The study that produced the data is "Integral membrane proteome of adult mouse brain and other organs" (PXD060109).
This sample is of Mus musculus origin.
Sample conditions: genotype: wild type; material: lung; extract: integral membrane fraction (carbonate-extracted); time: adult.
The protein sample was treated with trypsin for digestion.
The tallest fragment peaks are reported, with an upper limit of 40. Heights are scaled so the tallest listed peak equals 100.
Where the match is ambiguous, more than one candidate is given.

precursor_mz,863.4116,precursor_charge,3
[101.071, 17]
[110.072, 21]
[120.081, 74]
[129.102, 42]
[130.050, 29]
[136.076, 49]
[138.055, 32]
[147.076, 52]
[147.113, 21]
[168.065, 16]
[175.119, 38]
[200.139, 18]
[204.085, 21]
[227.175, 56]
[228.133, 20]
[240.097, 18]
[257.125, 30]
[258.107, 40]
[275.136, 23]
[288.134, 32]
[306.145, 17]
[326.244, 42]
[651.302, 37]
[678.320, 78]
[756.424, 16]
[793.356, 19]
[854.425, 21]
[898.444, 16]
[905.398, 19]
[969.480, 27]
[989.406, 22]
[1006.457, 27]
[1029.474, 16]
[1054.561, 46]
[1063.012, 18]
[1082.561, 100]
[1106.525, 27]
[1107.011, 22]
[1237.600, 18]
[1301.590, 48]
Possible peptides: {"GTFASLSELHC(cam)DKLHVDP(ox)ENFR": "35%"}
Precursor neutral mass: 2587.213 Da
Ions assigned:
m/z 110.072: immonium H
m/z 120.081: immonium F
m/z 175.119: y1
m/z 288.134: b3-H2O
m/z 306.145: b3
m/z 678.320: y5
m/z 898.444: b16^2
m/z 1029.474: y8
m/z 1063.012: y17^2
m/z 1106.525: y18^2